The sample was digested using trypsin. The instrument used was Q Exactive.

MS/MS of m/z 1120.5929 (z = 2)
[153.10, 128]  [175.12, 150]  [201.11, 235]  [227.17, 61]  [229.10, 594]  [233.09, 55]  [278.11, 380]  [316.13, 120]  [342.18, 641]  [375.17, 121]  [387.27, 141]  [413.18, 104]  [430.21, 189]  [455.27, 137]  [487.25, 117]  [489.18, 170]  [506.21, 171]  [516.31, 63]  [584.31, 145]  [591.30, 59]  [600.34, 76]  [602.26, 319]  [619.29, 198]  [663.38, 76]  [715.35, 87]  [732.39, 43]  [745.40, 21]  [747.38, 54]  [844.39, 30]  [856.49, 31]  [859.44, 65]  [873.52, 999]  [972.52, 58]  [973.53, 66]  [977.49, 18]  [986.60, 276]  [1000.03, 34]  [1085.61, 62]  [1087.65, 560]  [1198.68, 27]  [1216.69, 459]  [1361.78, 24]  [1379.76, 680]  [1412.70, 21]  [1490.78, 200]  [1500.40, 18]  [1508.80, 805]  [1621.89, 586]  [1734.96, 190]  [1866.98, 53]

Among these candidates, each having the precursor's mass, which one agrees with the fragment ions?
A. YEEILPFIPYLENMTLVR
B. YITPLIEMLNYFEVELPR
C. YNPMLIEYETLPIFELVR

YNPMLIEYETLPIFELVR, labeled C. Totals of matched b and y ions: 2 for A, 1 for B and 16 for C.

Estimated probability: 99%
Assignments:
873.52  y(7)
1508.80  y(12)
1379.76  y(11)
342.18  internal PML
229.10  internal PM
1621.89  y(13)
1087.65  y(9)
1216.69  y(10)
278.11  b(2)
602.26  b(5)-NH3
986.60  y(8)
201.11  internal PM-CO
1490.78  y(12)-H2O
619.29  b(5)
1734.96  y(14)
506.21  b(4)
489.18  b(4)-NH3
175.12  y(1)
584.31  internal PMLIE
387.27  y(3)
455.27  internal PMLI
375.17  b(3)
487.25  internal PIFE
715.35  b(6)-NH3
600.34  y(10)-NH3++
663.38  y(5)
516.31  y(4)
227.17  internal LI
591.30  a(5)
747.38  internal PMLIEY
856.49  y(7)-NH3
844.39  b(7)-NH3
1198.68  y(10)-H2O